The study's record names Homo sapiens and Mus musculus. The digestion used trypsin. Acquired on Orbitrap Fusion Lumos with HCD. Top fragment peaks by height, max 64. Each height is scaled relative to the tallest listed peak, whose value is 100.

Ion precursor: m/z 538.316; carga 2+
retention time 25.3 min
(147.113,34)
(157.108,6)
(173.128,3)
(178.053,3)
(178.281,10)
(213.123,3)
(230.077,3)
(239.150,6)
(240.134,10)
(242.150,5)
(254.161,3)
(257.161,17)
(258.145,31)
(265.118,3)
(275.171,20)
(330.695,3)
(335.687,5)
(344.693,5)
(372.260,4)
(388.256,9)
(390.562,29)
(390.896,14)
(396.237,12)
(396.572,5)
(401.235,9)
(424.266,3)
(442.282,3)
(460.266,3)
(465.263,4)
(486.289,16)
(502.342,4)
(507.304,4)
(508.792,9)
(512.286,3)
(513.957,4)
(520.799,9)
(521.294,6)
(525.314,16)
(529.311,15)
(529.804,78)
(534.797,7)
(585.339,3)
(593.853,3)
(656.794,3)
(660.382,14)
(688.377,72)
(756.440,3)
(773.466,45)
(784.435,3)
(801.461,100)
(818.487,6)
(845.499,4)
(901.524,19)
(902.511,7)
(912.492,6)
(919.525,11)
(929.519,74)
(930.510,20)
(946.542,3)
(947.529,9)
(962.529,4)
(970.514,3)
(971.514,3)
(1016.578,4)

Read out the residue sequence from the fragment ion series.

Precursor at m/z 538.316 and 2+, hence neutral mass 1074.617 Da.

y ladder, starting at 19.018 for water plus a proton, read from the C-terminus:
y1 147.113: +128.095 = K
y2 275.171: +128.058 = Q
y3 388.256: +113.085 = L/I
y? 919.525: +531.269 = an unresolved gap
The gap from the last y ion to the whole peptide (MH+) is 156.10, which corresponds to R

b series, reading in from the N-terminus, initial value a proton (1.007):
b2 254.161: +253.154 = possibly P + R (order not shown)
b4 424.266: +170.105 = possibly A + V, or G + L/I (order not shown)
b5 525.314: +101.048 = T
b6 688.377: +163.063 = Y
b7 801.461: +113.084 = L/I
b8 929.519: +128.058 = Q
Mass difference, last b ion to MH+ minus H2O: 128.10 = K

The complement of y 919.525 lies 97.05 from b 254.161: P

Together the steps give RP{170.105}TYLQK, with each open stretch written as its mass. Each L may be isoleucine.

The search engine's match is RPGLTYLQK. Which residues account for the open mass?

Gap 170.105 -> GL (170.106)
Calculated mass 1074.619 Da; observed 1074.617 Da.

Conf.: 99%
What each peak is:
147.11: y1
242.15: internal LQ
254.16: b2
257.16: y2-H2O
258.15: y2-NH3
265.12: internal TY
275.17: y2
335.69: b6-H2O 2+
344.69: b6 2+
388.26: y3
401.24: b7 2+
424.27: b4
460.27: y8 2+
465.26: b8 2+
507.30: b5-H2O
525.31: b5
529.31: parent-H2O 2+
529.80: parent-NH3 2+
660.38: a6
688.38: b6
773.47: a7
784.44: b7-NH3
801.46: b7
901.52: a8
912.49: b8-NH3
919.53: y8
929.52: b8